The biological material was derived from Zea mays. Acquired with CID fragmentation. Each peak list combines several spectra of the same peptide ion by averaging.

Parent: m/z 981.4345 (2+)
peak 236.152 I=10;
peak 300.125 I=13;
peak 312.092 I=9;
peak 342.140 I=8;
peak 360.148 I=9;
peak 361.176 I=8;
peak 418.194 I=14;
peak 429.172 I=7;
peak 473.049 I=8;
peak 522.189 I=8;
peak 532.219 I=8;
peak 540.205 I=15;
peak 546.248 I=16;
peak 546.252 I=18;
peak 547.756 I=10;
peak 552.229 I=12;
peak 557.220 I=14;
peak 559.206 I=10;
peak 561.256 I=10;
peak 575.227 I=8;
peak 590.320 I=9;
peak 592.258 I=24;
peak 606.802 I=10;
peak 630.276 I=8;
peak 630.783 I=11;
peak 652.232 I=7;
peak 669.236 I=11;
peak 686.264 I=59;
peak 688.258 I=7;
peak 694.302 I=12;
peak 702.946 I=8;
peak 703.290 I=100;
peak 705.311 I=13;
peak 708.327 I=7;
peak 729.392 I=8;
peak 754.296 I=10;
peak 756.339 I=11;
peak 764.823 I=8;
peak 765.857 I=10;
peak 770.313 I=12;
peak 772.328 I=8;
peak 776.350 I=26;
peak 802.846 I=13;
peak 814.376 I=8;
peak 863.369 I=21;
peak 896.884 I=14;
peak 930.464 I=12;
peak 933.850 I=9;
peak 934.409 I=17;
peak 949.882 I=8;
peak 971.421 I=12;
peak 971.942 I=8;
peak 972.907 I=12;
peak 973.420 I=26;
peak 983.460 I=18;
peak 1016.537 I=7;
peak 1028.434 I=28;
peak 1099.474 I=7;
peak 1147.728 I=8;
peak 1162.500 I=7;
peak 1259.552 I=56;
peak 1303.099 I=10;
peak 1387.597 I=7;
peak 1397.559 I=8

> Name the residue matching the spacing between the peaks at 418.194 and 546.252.
Gap 128.058: glutamine (Q), residue mass 128.059.

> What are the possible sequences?
GNTSSQQPPMASTEQGEGR
ID confidence: near certain, 99%

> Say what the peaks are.
342.140 -> b(4)-H2O; 360.148 -> b(4); 361.176 -> y(3); 418.194 -> y(4); 429.172 -> b(5)-H2O; 546.252 -> y(5); 557.220 -> b(6)-H2O; 575.227 -> b(6); 630.276 -> y(12)++; 630.783 -> y(12)++ 13C; 686.264 -> b(7)-NH3; 694.302 -> y(13)++; 703.290 -> b(7); 776.350 -> y(7); 863.369 -> y(8); 934.409 -> y(9); 972.907 -> precursor-NH3++; 973.420 -> precursor-NH3++ 13C; 1028.434 -> b(10); 1099.474 -> b(11); 1162.500 -> y(11); 1259.552 -> y(12); 1387.597 -> y(13)

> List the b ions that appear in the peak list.
b4, b6, b7, b10 and b11.

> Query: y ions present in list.
y3, y4, y5, y7, y8, y9, y11, y12 and y13.